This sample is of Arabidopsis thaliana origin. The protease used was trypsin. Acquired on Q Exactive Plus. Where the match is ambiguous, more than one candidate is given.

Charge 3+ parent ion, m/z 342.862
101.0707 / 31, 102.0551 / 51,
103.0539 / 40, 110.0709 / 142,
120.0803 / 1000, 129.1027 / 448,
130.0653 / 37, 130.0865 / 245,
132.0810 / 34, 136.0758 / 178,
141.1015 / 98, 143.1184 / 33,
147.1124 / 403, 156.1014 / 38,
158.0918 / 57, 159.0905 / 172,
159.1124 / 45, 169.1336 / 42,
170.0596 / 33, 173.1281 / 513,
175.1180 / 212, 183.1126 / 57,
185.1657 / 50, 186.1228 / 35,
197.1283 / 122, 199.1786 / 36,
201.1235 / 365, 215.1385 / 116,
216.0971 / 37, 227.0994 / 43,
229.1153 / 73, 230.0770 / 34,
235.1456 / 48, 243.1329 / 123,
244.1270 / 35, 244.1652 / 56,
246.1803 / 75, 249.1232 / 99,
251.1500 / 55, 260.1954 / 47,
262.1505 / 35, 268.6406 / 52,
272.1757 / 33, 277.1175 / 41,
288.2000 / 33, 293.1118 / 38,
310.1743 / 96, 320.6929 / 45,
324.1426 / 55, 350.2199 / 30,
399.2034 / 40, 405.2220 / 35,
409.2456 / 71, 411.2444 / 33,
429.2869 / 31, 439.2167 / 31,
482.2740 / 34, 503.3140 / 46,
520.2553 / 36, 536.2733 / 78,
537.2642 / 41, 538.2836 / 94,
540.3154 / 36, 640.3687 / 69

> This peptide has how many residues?
The peptide is 8 residues long.

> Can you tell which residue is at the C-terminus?
That is lysine (K).

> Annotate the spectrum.
147.1124 y1 +K, 260.1954 y2 +L, 503.3140 y4 +DK, 640.3687 y5 +H, 320.6929 y5++, 201.1235 b2 +SL, 129.1027 y1-H2O, 130.0865 y1-NH3, 405.2220 y6-NH3++, 183.1126 b2-H2O, 173.1281 a2, 110.0709 imm(H), 159.0905 imm(W)

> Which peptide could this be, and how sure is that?
SLWHDKLK (near certain, 98%)

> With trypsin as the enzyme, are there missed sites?
The peptide has 1, after K6.